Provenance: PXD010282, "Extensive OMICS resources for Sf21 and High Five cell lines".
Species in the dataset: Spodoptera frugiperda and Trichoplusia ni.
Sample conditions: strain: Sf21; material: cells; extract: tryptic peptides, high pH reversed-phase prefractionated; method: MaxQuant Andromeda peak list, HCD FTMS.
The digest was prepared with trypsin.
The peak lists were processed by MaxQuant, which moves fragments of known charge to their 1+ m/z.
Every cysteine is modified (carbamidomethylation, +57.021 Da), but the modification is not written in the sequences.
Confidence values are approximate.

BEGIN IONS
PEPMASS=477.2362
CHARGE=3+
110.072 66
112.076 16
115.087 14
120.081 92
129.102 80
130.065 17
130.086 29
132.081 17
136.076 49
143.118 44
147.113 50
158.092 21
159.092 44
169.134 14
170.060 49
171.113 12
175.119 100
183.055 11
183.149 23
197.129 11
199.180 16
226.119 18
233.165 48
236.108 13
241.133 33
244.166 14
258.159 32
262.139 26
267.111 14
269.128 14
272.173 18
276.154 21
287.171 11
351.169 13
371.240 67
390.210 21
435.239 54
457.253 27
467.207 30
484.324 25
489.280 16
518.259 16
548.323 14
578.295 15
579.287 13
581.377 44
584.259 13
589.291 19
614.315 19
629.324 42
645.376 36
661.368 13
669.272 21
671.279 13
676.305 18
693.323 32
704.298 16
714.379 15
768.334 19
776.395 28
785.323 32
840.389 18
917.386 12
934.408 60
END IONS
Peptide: GLEHSM[Oxidation]NPLLM[Oxidation]R
Probability correct: 99%
Not ruled out: none
Mods: oxidation on M6 and oxidation on M11
Calculated mass: 1428.6854 Da
Error: +1.0 ppm
Backbone bonds with an ion: 6 of 11
What each peak is: 175.119 -> y1, 371.240 -> y3-CH4SO, 110.072 -> imm. H, 435.239 -> y3, 143.118 -> a2, 581.377 -> y5-CH4SO, 645.376 -> y5, 785.323 -> b7, 484.324 -> y4-CH4SO, 158.092 -> y1-NH3, 548.323 -> y4, 671.279 -> b6, 171.113 -> b2